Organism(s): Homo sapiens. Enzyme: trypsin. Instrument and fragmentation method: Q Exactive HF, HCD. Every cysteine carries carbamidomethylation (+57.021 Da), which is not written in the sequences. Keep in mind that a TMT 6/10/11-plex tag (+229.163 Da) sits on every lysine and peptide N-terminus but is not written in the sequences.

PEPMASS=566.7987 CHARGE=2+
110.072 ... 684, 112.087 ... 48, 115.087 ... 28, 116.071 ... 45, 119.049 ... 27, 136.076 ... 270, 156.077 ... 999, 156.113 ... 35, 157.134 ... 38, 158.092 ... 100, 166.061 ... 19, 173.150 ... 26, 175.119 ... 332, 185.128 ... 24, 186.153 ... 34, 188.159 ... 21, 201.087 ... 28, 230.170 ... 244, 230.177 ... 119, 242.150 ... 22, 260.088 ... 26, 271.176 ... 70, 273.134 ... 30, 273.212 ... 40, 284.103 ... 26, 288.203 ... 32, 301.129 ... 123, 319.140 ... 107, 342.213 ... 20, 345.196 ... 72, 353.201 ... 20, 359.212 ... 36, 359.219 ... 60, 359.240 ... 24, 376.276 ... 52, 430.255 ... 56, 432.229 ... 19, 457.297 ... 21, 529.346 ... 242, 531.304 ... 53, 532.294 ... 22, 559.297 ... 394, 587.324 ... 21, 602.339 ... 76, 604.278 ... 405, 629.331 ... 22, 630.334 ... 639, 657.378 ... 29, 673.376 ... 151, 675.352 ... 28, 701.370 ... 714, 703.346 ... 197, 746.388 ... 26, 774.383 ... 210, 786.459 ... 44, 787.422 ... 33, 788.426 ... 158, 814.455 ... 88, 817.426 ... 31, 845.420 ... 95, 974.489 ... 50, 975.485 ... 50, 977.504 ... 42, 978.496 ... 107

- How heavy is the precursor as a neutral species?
  Take the m/z, subtract 1.00728, multiply what remains by 2, and you get 1131.583 Da.

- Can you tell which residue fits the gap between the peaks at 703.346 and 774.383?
  Observed difference: 71.037. Matching residue: alanine (A). Residue mass: 71.037.

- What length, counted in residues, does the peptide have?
  It has 8 residues.

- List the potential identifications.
  EAEAAIYH
Chance of being right: 0.99
Not ruled out: none

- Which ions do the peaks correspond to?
  immonium H: 110.072
immonium Y: 136.076
y1: 156.077
int. AI-CO: 157.134
int. AI: 185.128
int. AE: 201.087
whole tag: 230.170
y2-H2O: 301.129
y2: 319.140
b1: 359.212
b2: 430.255
y3: 432.229
a3: 531.304
b3: 559.297
a4: 602.339
b4: 630.334
a5: 673.376
b5: 701.370
y6: 703.346
y7: 774.383
a6: 786.459
b6: 814.455
b7: 977.504

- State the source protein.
  Pyruvate kinase PKM (PKM, P14618), residues 384 to 391.

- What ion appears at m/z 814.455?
  m/z 814.455 is labelled b6, which refers to the first 6 residues (EAEAAI), charge 1+.

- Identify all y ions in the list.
  y1, y2, y3, y6 and y7.

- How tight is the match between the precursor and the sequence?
  The m/z calculates to 566.7954, so the error is +5.8 ppm.